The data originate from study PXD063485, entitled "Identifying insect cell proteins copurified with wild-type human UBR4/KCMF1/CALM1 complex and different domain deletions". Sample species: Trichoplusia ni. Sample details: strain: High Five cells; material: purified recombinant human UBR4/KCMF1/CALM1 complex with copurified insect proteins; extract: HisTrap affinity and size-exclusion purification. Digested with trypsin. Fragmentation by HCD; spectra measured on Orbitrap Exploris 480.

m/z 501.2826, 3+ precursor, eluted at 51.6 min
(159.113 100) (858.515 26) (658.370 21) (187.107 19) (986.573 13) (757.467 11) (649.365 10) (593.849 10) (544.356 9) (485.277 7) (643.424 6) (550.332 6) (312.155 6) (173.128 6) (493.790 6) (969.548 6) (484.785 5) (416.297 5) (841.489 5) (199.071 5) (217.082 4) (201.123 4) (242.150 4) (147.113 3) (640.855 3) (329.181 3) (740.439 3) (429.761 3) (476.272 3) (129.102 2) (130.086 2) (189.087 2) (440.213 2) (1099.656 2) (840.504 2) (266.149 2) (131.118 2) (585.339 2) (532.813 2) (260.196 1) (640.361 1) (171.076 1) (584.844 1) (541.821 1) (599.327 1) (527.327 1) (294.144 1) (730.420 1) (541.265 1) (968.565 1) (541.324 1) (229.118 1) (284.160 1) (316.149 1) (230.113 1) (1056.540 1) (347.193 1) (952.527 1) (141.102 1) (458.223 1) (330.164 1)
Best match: SVESLQTNVQRLK (confident)
PTMs: none
Chemical formula: C63H112N20O22
Mass error: -0.0 ppm
Explained intensity: 93%
Source protein: 60S ribosomal protein L13 (LOC113497028, A0A7E5VV98)
Protein positions: 105-117
Protein's organism: Trichoplusia ni
Observed mass: 1500.826 Da
Assignments: 159.113 a2, 858.515 y7, 658.370 y11 2+, 187.107 b2, 986.573 y8, 757.467 y6, 649.365 y11-H2O 2+, 593.849 y10 2+, 544.356 y4, 485.277 y8-NH3 2+, 643.424 y5, 550.332 y9 2+, 312.155 internal-ESL-H2O, 173.128 internal-SL-CO, 493.790 y8 2+, 969.548 y8-NH3, 484.785 y8-H2O 2+, 416.297 y3, 841.489 y7-NH3, 199.071 internal-ES-H2O, 217.082 internal-ES, 201.123 internal-SL, 242.150 internal-LQ, 147.113 y1, 329.181 internal-SLQ, 740.439 y6-NH3, 429.761 y7 2+, 129.102 y1-H2O, 130.086 y1-NH3, 189.087 internal-ES-CO, 1099.656 y9, 840.504 y7-H2O, 585.339 y10-NH3 2+, 260.196 y2, 584.844 y10-H2O 2+, 541.821 y9-NH3 2+, 527.327 y4-NH3, 968.565 y8-H2O, 541.324 y9-H2O 2+, 229.118 internal-VE, 316.149 b3, 230.113 internal-QT, 458.223 internal-ESLQ, 330.164 internal-ESL